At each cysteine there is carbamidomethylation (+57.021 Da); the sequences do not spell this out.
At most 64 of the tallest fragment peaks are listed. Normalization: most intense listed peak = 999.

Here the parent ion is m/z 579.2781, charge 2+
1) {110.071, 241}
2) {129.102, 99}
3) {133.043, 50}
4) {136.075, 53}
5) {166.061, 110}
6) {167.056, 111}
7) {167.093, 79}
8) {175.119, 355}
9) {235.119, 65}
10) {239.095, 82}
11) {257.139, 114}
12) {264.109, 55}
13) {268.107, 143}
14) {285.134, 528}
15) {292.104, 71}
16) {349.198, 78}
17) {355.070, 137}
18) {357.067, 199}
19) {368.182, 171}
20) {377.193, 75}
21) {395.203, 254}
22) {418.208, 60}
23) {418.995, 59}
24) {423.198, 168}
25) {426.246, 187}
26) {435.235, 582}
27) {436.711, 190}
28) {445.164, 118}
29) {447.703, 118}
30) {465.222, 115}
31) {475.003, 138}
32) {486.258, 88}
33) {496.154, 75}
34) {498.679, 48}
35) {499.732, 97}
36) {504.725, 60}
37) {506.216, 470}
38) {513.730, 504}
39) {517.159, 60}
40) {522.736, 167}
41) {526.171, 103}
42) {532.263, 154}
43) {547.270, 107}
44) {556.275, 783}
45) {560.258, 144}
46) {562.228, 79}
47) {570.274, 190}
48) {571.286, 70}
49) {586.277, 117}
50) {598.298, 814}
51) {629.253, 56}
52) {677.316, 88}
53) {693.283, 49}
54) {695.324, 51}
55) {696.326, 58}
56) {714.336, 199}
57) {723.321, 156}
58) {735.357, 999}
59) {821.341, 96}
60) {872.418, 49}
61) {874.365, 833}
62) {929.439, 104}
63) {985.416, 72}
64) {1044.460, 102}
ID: IS(fo)GHHYPYR
P(correct): 90%
Mods: formylation on S2
Precursor error: +0.2 ppm
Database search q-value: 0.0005
Protein's organism: Homo sapiens
Order not shown by the fragments: P7-Y8
Assignments:
Imm-H: 110.071
Imm-Y: 136.075
y(1): 175.119
y(5)++: 368.182
a(4): 395.203
y(3)-NH3: 418.208
b(4): 423.198
y(3): 435.235
y(6)++: 436.711
y(7)++: 465.222
y(8)-H2O++: 513.730
y(8)++: 522.736
a(5): 532.263
b(5): 560.258
prec-H2O++: 570.274
y(4): 598.298
a(6): 695.324
b(6): 723.321
y(5): 735.357
y(6): 872.418
y(7): 929.439
y(8): 1044.460

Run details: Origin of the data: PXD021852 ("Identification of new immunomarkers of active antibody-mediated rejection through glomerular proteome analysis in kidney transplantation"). The sample was taken from Homo sapiens. Experimental condition: material: laser-microdissected glomeruli from FFPE kidney allograft biopsy. Protein digestion was performed with trypsin. Tandem mass spectra were obtained on Orbitrap Fusion Lumos.